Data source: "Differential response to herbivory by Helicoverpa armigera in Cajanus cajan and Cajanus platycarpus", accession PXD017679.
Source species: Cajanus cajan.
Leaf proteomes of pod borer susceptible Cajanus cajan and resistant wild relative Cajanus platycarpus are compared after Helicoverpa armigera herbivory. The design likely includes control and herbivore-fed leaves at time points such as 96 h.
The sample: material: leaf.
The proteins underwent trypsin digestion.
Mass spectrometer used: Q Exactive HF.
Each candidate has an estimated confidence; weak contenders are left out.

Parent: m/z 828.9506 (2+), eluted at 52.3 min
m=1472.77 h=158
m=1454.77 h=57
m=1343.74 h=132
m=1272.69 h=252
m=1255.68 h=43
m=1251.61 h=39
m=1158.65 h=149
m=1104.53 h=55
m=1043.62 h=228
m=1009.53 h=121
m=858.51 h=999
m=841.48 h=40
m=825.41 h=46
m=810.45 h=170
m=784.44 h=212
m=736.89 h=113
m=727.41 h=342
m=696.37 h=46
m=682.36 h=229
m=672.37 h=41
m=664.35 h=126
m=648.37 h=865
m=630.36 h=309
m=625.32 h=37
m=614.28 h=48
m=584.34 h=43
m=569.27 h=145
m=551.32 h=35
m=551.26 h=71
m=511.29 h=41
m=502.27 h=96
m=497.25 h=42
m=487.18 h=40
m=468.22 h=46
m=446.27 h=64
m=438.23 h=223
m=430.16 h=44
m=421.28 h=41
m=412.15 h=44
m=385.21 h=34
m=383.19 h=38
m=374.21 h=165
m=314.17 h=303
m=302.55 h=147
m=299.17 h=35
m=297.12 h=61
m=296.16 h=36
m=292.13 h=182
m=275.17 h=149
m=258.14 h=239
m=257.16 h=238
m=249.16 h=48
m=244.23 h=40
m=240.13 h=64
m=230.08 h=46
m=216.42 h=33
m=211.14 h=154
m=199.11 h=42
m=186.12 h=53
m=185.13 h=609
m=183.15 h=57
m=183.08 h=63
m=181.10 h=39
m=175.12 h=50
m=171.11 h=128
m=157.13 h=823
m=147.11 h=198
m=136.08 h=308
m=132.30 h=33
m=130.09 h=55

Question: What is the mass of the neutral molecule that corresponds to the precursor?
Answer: Applying (m/z − 1.00728) × 2 yields 1655.887 Da.

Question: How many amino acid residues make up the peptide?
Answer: Number of residues: 15.

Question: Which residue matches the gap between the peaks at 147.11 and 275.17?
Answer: The peaks are 128.06 apart, matching glutamine (Q) with residue mass 128.06.

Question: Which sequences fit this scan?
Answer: AIEANDGKPLPLYQK
Probability: 99%

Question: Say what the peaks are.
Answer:
y7 858.51
y5 648.37
a2 157.13
b2 185.13
immonium Y 136.08
b3 314.17
y11 1272.69
y2-NH3 258.14
y2-H2O 257.16
y9 1043.62
y3 438.23
y1 147.11
int(YQ) 292.13
int(PLY) 374.21
y13 1472.77
int(PL) 211.14
y10 1158.65
y2 275.17
y12 1343.74
b10 1009.53
y13²⁺ 736.89
int(PLYQ) 502.27
y13-H2O 1454.77
int(PL-CO) 183.15
y1-NH3 130.09
int(GK) 186.12
b6 614.28
int(ND) 230.08
int(EAND) 430.16
int(PLPLY) 584.34
y11-NH3 1255.68
y12²⁺ 672.37
int(PLPL) 421.28
y7-NH3 841.48
b3-H2O 296.16
y4 551.32
b4 385.21

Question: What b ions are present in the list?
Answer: b2, b3, b4, b6 and b10.

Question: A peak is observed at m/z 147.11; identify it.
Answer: The peak at m/z 147.11 is y1: the last residue (K), charge 1+.